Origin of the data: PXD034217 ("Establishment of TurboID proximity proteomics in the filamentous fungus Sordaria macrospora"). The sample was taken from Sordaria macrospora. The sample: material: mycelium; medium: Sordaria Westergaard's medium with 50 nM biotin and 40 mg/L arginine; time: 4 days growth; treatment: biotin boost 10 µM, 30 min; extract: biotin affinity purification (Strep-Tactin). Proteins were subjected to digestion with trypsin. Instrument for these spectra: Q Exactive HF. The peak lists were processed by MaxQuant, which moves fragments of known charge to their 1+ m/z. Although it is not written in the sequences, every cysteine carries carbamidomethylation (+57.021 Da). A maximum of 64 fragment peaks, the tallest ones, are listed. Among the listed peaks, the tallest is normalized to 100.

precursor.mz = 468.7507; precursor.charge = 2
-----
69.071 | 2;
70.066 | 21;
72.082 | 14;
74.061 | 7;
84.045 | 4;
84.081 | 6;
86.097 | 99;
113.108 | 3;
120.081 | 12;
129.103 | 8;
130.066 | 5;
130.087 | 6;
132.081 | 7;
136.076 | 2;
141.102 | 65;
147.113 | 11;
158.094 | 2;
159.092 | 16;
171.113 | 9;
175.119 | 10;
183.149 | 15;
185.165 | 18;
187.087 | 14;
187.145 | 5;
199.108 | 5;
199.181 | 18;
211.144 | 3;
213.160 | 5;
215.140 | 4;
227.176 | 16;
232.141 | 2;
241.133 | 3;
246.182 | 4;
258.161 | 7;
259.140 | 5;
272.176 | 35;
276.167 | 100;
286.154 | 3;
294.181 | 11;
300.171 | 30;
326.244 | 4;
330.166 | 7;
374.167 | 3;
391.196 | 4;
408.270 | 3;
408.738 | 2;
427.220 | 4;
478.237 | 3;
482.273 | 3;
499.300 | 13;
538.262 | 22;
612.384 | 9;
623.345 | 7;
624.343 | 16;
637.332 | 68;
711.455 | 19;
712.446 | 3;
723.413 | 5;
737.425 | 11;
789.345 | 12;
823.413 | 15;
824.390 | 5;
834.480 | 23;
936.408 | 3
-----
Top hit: IWVFDTR [99%]
PTMs: none
Molecular formula: C45H65N11O11
Calculated mass: 935.4865 Da
Intensity explained: 52%
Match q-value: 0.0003
Protein: Uncharacterized protein (SMACR_03236, A0A8S9A1E8)
Species: Sordaria macrospora
Fragment annotation: 72.082 [Imm-V] | 74.061 [Imm-T] | 86.097 [Imm-L/I] | 120.081 [Imm-F] | 158.094 [y1-NH3] | 159.092 [Imm-W] | 175.119 [y1] | 258.161 [internal-WV-CO] | 259.140 [y2-NH3] | 272.176 [a2] | 276.167 [y2] | 286.154 [internal-WV] | 300.171 [b2] | 374.167 [y3-NH3] | 391.196 [y3] | 538.262 [y4] | 637.332 [y5] | 823.413 [y6]